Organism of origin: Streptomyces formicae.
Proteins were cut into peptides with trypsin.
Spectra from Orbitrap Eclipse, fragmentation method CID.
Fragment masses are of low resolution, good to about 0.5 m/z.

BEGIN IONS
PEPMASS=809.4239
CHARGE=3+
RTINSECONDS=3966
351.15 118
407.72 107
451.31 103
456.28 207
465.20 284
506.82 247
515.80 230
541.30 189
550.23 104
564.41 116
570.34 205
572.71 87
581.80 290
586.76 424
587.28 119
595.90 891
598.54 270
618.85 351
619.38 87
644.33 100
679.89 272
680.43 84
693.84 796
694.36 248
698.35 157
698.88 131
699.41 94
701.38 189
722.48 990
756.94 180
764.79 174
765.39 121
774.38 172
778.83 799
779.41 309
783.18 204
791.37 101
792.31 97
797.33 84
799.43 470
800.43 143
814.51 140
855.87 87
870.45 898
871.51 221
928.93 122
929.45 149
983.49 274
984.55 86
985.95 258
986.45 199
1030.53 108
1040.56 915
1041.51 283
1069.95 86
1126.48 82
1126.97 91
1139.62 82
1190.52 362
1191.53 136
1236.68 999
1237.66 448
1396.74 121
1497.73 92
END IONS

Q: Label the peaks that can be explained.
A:
  456.28 y4
  570.34 y5
  698.35 y6
  799.43 y7
  870.45 y8
  983.49 y9
  1040.56 y10
  1139.62 y11
  1236.68 y12
  618.85 y12²⁺
  1396.74 y13
  698.88 y13²⁺
  1497.73 y14
  564.41 b2
  701.38 b3
  351.15 b3²⁺
  407.72 b4²⁺
  929.45 b5
  465.20 b5²⁺
  1030.53 b6
  515.80 b6²⁺
  1190.52 b7
  595.90 b7²⁺
  644.33 b8²⁺
  693.84 b9²⁺
  722.48 b10²⁺
  778.83 b11²⁺
  928.93 b14²⁺
  985.95 b15²⁺
  1069.95 b17²⁺
  1126.48 b18²⁺
  680.43 y6-H2O
  855.87 b13-H2O²⁺
  814.51 b4 or b12²⁺
  800.43 y7+i
  871.51 y8+i
  984.55 y9+i
  1041.51 y10+i
  1191.53 b7+i
  1237.66 y12+i

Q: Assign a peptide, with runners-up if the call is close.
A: [TMTpro]-VC[Carbamidomethyl]HLDTC[Carbamidomethyl]PVGIATQNPALR
Confidence: 0.99

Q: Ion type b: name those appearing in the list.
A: b2, b3, b4, b5, b6, b7, b8, b9, b10, b11, b14, b15, b17 and b18.

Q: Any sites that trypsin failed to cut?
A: None were missed.

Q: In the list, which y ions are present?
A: y4, y5, y6, y7, y8, y9, y10, y11, y12, y13 and y14.